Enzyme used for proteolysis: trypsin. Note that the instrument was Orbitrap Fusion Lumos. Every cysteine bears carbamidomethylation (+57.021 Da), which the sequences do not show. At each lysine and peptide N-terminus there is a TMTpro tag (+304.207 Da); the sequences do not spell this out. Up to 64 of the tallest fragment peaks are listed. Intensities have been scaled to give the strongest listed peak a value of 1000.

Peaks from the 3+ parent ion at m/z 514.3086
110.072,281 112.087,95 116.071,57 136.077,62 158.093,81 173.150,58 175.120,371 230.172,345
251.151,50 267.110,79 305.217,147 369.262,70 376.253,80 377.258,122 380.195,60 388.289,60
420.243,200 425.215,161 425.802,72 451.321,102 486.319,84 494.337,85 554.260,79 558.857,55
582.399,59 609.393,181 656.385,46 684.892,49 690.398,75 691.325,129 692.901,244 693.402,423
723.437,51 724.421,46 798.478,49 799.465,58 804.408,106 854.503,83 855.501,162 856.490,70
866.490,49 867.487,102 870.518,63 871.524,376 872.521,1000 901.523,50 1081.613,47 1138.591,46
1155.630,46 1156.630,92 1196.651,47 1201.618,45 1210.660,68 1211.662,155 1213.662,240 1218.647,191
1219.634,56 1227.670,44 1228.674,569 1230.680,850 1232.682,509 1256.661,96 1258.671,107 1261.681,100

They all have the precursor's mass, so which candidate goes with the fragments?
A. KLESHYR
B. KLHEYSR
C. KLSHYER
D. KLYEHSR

The answer is B.

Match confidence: 99%
Ions assigned: 110.072 = immonium H, 112.087 = immonium R-NH3, 136.077 = immonium Y, 158.093 = y1-NH3, 175.120 = y1, 305.217 = tag ion, 369.262 = b1(2+), 425.215 = y3, 425.802 = b2(2+), 494.337 = b3(2+), 554.260 = y4, 558.857 = b4(2+), 691.325 = y5, 804.408 = y6